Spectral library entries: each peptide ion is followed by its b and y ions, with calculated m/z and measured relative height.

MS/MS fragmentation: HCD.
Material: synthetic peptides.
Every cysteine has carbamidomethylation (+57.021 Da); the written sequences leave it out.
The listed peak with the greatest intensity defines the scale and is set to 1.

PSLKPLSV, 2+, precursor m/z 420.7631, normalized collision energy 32
```text
118.0863 / 0.24 <y1>
185.0921 / 0.33 <b2>
205.1183 / 0.49 <y2>
262.1656 / 0.05 <b5++>
298.1761 / 0.31 <b3>
318.2024 / 0.03 <y3>
318.7076 / 0.08 <b6++>
362.2236 / 0.09 <b7++>
415.2551 / 1.00 <y4>
426.2711 / 0.27 <b4>
523.3239 / 0.04 <b5>
543.3501 / 0.22 <y5>
636.4079 / 0.09 <b6>
656.4341 / 0.14 <y6>
723.4399 / 0.07 <b7>
743.4662 / 0.44 <y7>
```

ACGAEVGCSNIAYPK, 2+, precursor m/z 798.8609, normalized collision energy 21
```text
147.1128 / 0.02 <y1>
232.0750 / 0.21 <b2>
244.1656 / 0.81 <y2>
289.0965 / 0.16 <b3>
360.1336 / 0.20 <b4>
407.2289 / 0.27 <y3>
478.2660 / 0.15 <y4>
489.1762 / 0.31 <b5>
588.2446 / 0.46 <b6>
591.3501 / 0.03 <y5>
619.2977 / 0.01 <y11++>
645.2661 / 0.08 <b7>
683.3270 / 0.07 <y13++>
705.3930 / 0.05 <y6>
763.3423 / 0.08 <y14++>
792.4250 / 0.11 <y7>
805.2968 / 0.05 <b8>
892.3287 / 0.02 <b9>
952.4557 / 0.15 <y8>
1006.3717 / 0.01 <b10>
1009.4772 / 1.00 <y9>
1108.5455 / 0.41 <y10>
1119.4558 / 0.09 <b11>
1190.4929 / 0.14 <b12>
1237.5881 / 0.25 <y11>
1308.6252 / 0.04 <y12>
1353.5562 / 0.35 <b13>
1365.6467 / 0.22 <y13>
```

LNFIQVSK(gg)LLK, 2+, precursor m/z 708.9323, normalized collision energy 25
```text
147.1128 / 0.25 <y1>
228.1343 / 0.45 <b2>
260.1969 / 0.11 <y2>
373.2809 / 0.08 <y3>
375.2027 / 0.67 <b3>
488.2867 / 0.16 <b4>
595.3688 / 0.21 <y9++>
616.3453 / 0.16 <b5>
652.3903 / 0.13 <y10++>
702.4509 / 0.41 <y5>
801.5193 / 0.48 <y6>
929.5778 / 1.00 <y7>
1042.6619 / 0.50 <y8>
1157.6677 / 0.09 <b9>
1189.7303 / 0.36 <y9>
1270.7518 / 0.17 <b10>
```

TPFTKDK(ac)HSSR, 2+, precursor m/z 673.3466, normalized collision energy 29
```text
175.1190 / 0.08 <y1>
199.1077 / 0.25 <b2>
346.1761 / 0.11 <b3>
447.2238 / 0.08 <b4>
450.2383 / 0.06 <y7++>
486.2419 / 0.09 <y4>
500.7621 / 0.33 <y8++>
574.2964 / 0.69 <y9++>
622.8228 / 1.00 <y10++>
656.3475 / 0.38 <y5>
771.3744 / 0.45 <y6>
899.4694 / 0.40 <y7>
1000.5170 / 0.60 <y8>
1147.5854 / 0.40 <y9>
```

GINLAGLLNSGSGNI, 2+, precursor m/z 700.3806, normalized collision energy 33
```text
132.1019 / 0.12 <y1>
171.1128 / 0.24 <b2>
246.1448 / 0.13 <y2>
285.1557 / 1.00 <b3>
303.1663 / 0.06 <y3>
390.1983 / 0.06 <y4>
398.2398 / 0.25 <b4>
447.2198 / 0.08 <y5>
469.2769 / 0.24 <b5>
526.2984 / 0.21 <b6>
534.2518 / 0.20 <y6>
639.3824 / 0.27 <b7>
648.2947 / 0.16 <y7>
752.4665 / 0.09 <b8>
761.3788 / 0.15 <y8>
866.5094 / 0.02 <b9>
931.4843 / 0.06 <y10>
953.5414 / 0.03 <b10>
1002.5214 / 0.04 <y11>
1115.6055 / 0.01 <y12>
```

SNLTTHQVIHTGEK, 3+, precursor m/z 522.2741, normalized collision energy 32
```text
147.1128 / 0.18 <y1>
202.0822 / 1.00 <b2>
286.1454 / 0.07 <y5++>
315.1663 / 0.07 <b3>
333.1768 / 0.18 <y3>
416.2140 / 0.04 <b4>
434.2245 / 0.36 <y4>
524.7803 / 0.68 <y9++>
566.2989 / 0.16 <b10++>
571.2834 / 0.34 <y5>
575.3042 / 0.50 <y10++>
616.8228 / 0.15 <b11++>
625.8280 / 0.81 <y11++>
682.3701 / 0.78 <y12++>
684.3675 / 0.29 <y6>
739.3915 / 0.07 <y13++>
783.4359 / 0.31 <y7>
881.4476 / 0.04 <b8>
911.4945 / 0.31 <y8>
```

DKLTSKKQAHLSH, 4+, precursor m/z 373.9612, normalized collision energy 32
```text
156.0768 / 1.00 <y1>
243.1088 / 0.30 <y2>
244.1292 / 0.04 <b2>
247.1295 / 0.06 <y4++>
345.8613 / 0.07 <y9+++>
356.1928 / 0.23 <y3>
357.2133 / 0.05 <b3>
379.5439 / 0.14 <y10+++>
379.8840 / 0.10 <b10+++>
410.7249 / 0.11 <y7++>
417.2386 / 0.14 <y11+++>
417.5787 / 0.09 <b11+++>
493.2518 / 0.10 <y4>
518.2883 / 0.15 <y9++>
564.2889 / 0.07 <y5>
568.8122 / 0.19 <y10++>
569.3224 / 0.09 <b10++>
692.3475 / 0.03 <y6>
820.4424 / 0.06 <y7>
```

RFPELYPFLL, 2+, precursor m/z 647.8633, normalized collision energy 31
```text
132.1019 / 0.05 <y1>
245.1860 / 0.21 <y2>
304.1768 / 0.02 <b2>
392.2544 / 0.02 <y3>
403.7134 / 0.08 <b6++>
452.2398 / 0.11 <b7++>
489.3072 / 0.12 <y4>
525.7740 / 0.02 <b8++>
530.2722 / 0.06 <b4>
643.3562 / 0.25 <b5>
652.3705 / 0.02 <y5>
806.4196 / 1.00 <b6>
903.4723 / 0.01 <b7>
1050.5408 / 0.77 <b8>
1163.6248 / 0.10 <b9>
```

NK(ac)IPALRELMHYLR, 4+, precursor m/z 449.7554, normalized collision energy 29
```text
175.1190 / 0.03 <y1>
285.1557 / 0.15 <b2>
288.2030 / 0.03 <y2>
294.6663 / 0.06 <y4++>
398.2398 / 0.03 <b3>
451.2664 / 0.13 <y3>
466.9273 / 1.00 <y11+++>
504.6220 / 0.10 <y12+++>
588.3253 / 0.09 <y4>
615.8424 / 0.08 <y9++>
651.3610 / 0.17 <y10++>
699.8874 / 0.56 <y11++>
719.3657 / 0.02 <y5>
811.4478 / 0.06 <b13++>
```

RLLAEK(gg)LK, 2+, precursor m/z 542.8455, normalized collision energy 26
```text
147.1128 / 0.54 <y1>
260.1969 / 0.23 <y2>
270.1924 / 0.04 <b2>
383.2765 / 0.14 <b3>
413.2507 / 0.16 <b6++>
454.3136 / 0.14 <b4>
469.7927 / 0.17 <b7++>
502.3347 / 0.27 <y3>
583.3562 / 0.45 <b5>
631.3774 / 0.05 <y4>
702.4145 / 0.07 <y5>
815.4985 / 0.06 <y6>
825.4941 / 0.45 <b6>
928.5826 / 0.14 <y7>
938.5782 / 1.00 <b7>
```

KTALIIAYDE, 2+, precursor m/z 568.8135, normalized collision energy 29
```text
148.0604 / 0.53 <y1>
230.1499 / 0.02 <b2>
263.0874 / 1.00 <y2>
301.1870 / 0.03 <b3>
320.7232 / 0.03 <b6++>
356.2418 / 0.04 <b7++>
414.2711 / 0.14 <b4>
426.1507 / 0.23 <y3>
497.1878 / 0.09 <y4>
527.3552 / 0.43 <b5>
610.2719 / 0.09 <y5>
640.4392 / 0.36 <b6>
711.4763 / 0.39 <b7>
723.3560 / 0.02 <y6>
874.5397 / 0.17 <b8>
989.5666 / 0.14 <b9>
```

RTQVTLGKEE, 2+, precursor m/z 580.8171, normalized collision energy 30
```text
277.1030 / 0.10 <y2>
386.2146 / 0.04 <b3>
405.1980 / 0.08 <y3>
442.7693 / 0.06 <b8++>
462.2195 / 0.12 <y4>
485.2831 / 0.12 <b4>
507.2906 / 1.00 <b9++>
586.3307 / 0.17 <b5>
676.3512 / 0.08 <y6>
699.4148 / 0.50 <b6>
756.4363 / 0.52 <b7>
884.5312 / 0.39 <b8>
```

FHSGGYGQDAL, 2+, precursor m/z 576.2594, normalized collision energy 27
```text
132.1019 / 0.31 <y1>
203.1390 / 0.29 <y2>
285.1346 / 0.14 <b2>
318.1660 / 0.07 <y3>
353.6508 / 0.07 <b7++>
372.1666 / 0.08 <b3>
417.6801 / 0.19 <b8++>
429.1881 / 0.02 <b4>
475.1936 / 1.00 <b9++>
486.2096 / 0.10 <b5>
503.2460 / 0.03 <y5>
510.7121 / 0.17 <b10++>
649.2729 / 0.56 <b6>
706.2944 / 0.24 <b7>
723.3308 / 0.07 <y7>
834.3529 / 0.35 <b8>
949.3799 / 0.79 <b9>
1020.4170 / 0.47 <b10>
```

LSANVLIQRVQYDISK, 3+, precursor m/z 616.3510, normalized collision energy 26
```text
147.1128 / 0.03 <y1>
201.1234 / 0.20 <b2>
234.1448 / 0.07 <y2>
347.2289 / 0.06 <y3>
386.2034 / 0.05 <b4>
462.2558 / 0.02 <y4>
485.2718 / 0.08 <b5>
498.3035 / 0.02 <b9++>
504.7773 / 0.04 <y8++>
568.8066 / 0.12 <y9++>
598.3559 / 0.02 <b6>
625.3486 / 0.37 <y10++>
681.8906 / 0.93 <y11++>
731.4248 / 0.28 <y12++>
753.3777 / 0.02 <y6>
788.4463 / 0.44 <y13++>
823.9648 / 1.00 <y14++>
852.4462 / 0.02 <y7>
867.4809 / 0.98 <y15++>
```